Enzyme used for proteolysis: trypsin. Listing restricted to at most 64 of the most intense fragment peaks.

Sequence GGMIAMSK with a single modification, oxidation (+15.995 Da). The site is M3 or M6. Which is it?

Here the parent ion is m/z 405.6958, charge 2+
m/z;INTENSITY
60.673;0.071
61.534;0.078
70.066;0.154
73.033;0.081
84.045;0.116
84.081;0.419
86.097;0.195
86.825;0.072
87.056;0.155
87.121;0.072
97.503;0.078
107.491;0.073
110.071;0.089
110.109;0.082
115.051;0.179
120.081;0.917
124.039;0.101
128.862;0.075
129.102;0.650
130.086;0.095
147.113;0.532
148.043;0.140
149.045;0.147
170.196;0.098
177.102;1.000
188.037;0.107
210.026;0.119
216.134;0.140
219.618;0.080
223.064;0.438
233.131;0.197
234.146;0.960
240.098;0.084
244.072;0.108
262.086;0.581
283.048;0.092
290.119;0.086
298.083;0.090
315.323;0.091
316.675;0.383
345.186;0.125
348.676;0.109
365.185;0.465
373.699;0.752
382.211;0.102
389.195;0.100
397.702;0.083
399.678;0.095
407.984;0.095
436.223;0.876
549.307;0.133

Fits M3, not M6: b_3 at 262.086, y_3 at 365.185 and y_4 at 436.223. The site is M3, that is, GGM[+15.9949]IAMSK.

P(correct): 99%
Ion assignments:
147.113	y_1
234.146	y_2
365.185	y_3
436.223	y_4
549.307	y_5
348.676	y_6(2+)
115.051	b_2
262.086	b_3
129.102	y_1-18
130.086	y_1-17
216.134	y_2-18
316.675	y_6-64(2+)
244.072	b_3-18
382.211	b_5-64
87.056	a_2
373.699	prec-64(2+)
290.119	int. AMS
84.081	imm K-17
86.097	imm L/I